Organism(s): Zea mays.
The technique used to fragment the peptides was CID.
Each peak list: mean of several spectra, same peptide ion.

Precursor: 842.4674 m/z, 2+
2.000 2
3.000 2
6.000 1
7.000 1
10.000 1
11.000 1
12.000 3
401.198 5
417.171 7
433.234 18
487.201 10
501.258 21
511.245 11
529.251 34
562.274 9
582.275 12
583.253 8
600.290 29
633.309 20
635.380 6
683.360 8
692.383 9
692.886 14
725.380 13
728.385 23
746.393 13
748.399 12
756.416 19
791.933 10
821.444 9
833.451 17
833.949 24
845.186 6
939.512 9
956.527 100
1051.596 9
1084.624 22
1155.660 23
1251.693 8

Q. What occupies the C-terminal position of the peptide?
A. K, lysine.

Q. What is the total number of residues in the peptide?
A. 16 residues in total.

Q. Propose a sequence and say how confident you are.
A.
1. TAQDIAKPIIAENTAK (confident, 99%)

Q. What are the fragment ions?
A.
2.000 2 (unknown)
3.000 2 (unknown)
6.000 1 (unknown)
7.000 1 (unknown)
10.000 1 (unknown)
11.000 1 (unknown)
12.000 3 (unknown)
401.198 5 (unknown)
417.171 7 (unknown)
433.234 18 (y4+)
487.201 10 (unknown)
501.258 21 (a5+)
511.245 11 (b5-H2O+)
529.251 34 (b5+)
562.274 9 (y5+)
582.275 12 (b6-H2O+)
583.253 8 (b6-NH3+)
600.290 29 (b6+)
633.309 20 (y6+)
635.380 6 (unknown)
683.360 8 (b13++)
692.383 9 (y13++)
692.886 14 (y13++ isotope)
725.380 13 (b14-NH3++)
728.385 23 (b7+)
746.393 13 (y7+)
748.399 12 (unknown)
756.416 19 (y14++)
791.933 10 (y15++)
821.444 9 (unknown)
833.451 17 (precursor-H2O++)
833.949 24 (precursor-NH3++)
845.186 6 (unknown)
939.512 9 (y9-NH3+)
956.527 100 (y9+)
1051.596 9 (b10+)
1084.624 22 (y10+)
1155.660 23 (y11+)
1251.693 8 (b12+)

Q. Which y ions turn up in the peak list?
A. y4, y5, y6, y7, y9, y10, y11, y13, y14 and y15.

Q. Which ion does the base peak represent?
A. Ion y9+ is the peak at m/z 956.527: the last 9 residues (PIIAENTAK), charge 1+.